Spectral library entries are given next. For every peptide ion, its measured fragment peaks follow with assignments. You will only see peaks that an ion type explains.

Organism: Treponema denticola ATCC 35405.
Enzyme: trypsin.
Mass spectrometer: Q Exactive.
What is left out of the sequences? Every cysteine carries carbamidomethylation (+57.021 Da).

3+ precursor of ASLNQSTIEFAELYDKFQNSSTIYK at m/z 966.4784
(310.176,100) y2
(129.102,85) y1-H2O
(136.076,64) imm Y
(254.150,60) b3-H2O
(243.109,56) int(NQ)
(147.113,52) y1
(228.134,45) int(LN)
(120.081,37) imm F
(173.128,35) int(SL-CO)
(159.076,33) b2
(1087.541,33) y9
(243.134,30) int(IE)
(348.155,30) int(EFA)
(215.139,30) int(TI)
(201.087,29) int(AE)
(201.123,28) int(SL)
(187.144,28) int(TI-CO)
(1330.657,28) y11
(1215.633,27) y10
(1493.723,27) y12
(130.086,26) y1-NH3
(812.415,22) y7
(386.204,22) b4
(330.143,21) int(NQS)
(131.081,21) a2
(183.113,21) int(SL-H2O)
(940.475,19) y8
(423.260,18) y3
(698.374,17) y6
(477.197,17) int(EFAE)
(315.166,16) int(SLN)
(292.165,16) y2-H2O
(219.113,16) int(FA)
Confidence: very strong

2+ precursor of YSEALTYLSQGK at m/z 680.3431
(136.076,100) imm Y
(419.225,42) y4
(223.108,31) a2
(233.092,26) b2-H2O
(288.119,24) int(SEA)
(796.419,22) y7
(204.134,19) y2
(532.309,19) y5
(251.103,18) b2
(362.135,18) b3-H2O
(129.102,17) y1-H2O
(695.373,15) y6
(315.166,13) y3-NH3
(217.082,13) int(SE)
(265.118,12) int(TY)
(332.193,11) y3
(314.182,10) y3-H2O
(909.505,9) y8
(201.087,8) int(EA)
(237.123,8) int(TY-CO)
(147.113,8) y1
(199.071,8) int(SE-H2O)
(380.145,7) b3
(980.543,7) y9
(378.203,6) int(LTY)
(360.192,6) int(LTY-H2O)
(277.154,6) int(YL)
(270.109,6) int(SEA-H2O)
(216.098,5) int(SQ)
(451.183,5) b4
(249.159,5) int(YL-CO)
(130.086,5) y1-NH3
(189.087,4) int(SE-CO)
Confidence: very strong

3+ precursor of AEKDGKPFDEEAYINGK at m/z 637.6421
(129.102,100) y1-H2O
(136.076,41) imm Y
(173.092,31) a2
(318.177,25) y3
(204.134,21) y2
(301.151,18) y3-NH3
(147.113,14) y1
(186.124,12) y2-H2O
(360.156,11) int(PFD)
(201.087,11) b2
(431.261,10) y4
(130.086,10) y1-NH3
(120.081,10) imm F
(217.133,9) int(PF-CO)
(665.363,8) y6
(1282.594,8) y11
(594.326,7) y5
(429.246,7) int(KDGK)
(689.277,6) int(PFDEEA)
(489.195,5) int(PFDE)
(245.128,5) int(PF)
(414.230,4) y4-NH3
(1038.465,4) y9
(445.153,4) int(DEEA)
(374.119,4) int(DEE)
Confidence: very strong

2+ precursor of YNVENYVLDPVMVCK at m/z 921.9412
(278.113,100) b2
(136.076,84) imm Y
(307.143,54) y2
(733.373,48) y6
(328.167,25) int(PVM)
(537.252,24) y4
(406.211,22) y3
(197.128,20) int(PV)
(250.119,20) a2
(377.182,19) b3
(261.087,16) b2-NH3
(260.106,15) b2-H2O
(343.161,14) int(NVE)
(427.237,12) int(PVMV)
(443.194,12) int(DPVM)
(312.155,11) int(DPV)
(169.133,10) int(PV-CO)
(129.102,10) y1-H2O
(407.156,10) int(ENY)
(506.225,9) b4
(244.091,9) int(EN)
(229.118,8) int(VE)
Confidence: very strong

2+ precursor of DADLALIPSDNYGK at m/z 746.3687
(780.352,100) y7
(302.098,79) b3
(486.219,42) b5
(187.071,38) b2
(300.156,33) int(ADL)
(415.183,31) b4
(414.162,22) int(PSDN)
(893.436,20) y8
(577.226,18) int(PSDNY)
(159.076,17) a2
(185.128,16) int(LA)
(481.239,16) y4
(367.197,14) y3
(763.326,13) y7-NH3
(229.118,13) int(DL)
(300.119,13) int(PSD)
(201.123,12) int(DL-CO)
(204.134,12) y2
(129.102,12) y1-H2O
(599.302,12) b6
(762.343,11) y7-H2O
(387.189,10) a4
(596.266,9) y5
(683.297,9) y6
(136.076,9) imm Y
(468.209,8) b5-H2O
(147.113,8) y1
(371.192,7) int(ADLA)
(157.134,7) int(LA-CO)
(298.213,7) int(LAL)
(1006.527,6) y9
Confidence: very strong